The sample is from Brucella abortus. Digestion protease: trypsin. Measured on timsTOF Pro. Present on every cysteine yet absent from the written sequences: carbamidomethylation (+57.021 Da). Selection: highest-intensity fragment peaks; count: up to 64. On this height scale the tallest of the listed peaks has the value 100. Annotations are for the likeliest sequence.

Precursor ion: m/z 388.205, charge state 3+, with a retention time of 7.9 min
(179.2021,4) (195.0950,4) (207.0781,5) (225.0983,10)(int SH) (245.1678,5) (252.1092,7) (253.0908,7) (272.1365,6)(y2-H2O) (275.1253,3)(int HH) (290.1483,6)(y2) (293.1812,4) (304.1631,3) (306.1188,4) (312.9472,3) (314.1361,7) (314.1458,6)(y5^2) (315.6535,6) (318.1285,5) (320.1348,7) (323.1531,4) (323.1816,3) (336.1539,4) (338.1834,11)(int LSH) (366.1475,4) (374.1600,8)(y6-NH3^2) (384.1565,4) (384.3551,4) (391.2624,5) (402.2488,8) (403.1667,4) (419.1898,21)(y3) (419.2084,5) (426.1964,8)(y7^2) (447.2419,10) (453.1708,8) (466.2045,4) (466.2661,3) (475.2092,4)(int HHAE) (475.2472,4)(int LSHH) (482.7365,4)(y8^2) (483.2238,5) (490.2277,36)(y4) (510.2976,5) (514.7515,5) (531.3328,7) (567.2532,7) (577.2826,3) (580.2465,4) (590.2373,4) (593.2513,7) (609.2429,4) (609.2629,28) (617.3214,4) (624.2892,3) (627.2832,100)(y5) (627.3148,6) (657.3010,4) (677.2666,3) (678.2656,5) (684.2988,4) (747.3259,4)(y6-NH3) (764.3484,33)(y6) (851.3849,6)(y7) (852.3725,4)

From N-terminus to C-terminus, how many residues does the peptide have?
Residues: 10.

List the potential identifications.
VVLSHHAEDR
Assignment confidence: 0.99
Other possibilities: none in contention

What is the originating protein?
4-hydroxy-tetrahydrodipicolinate reductase (dapB, Q576R4), residues 227 to 236.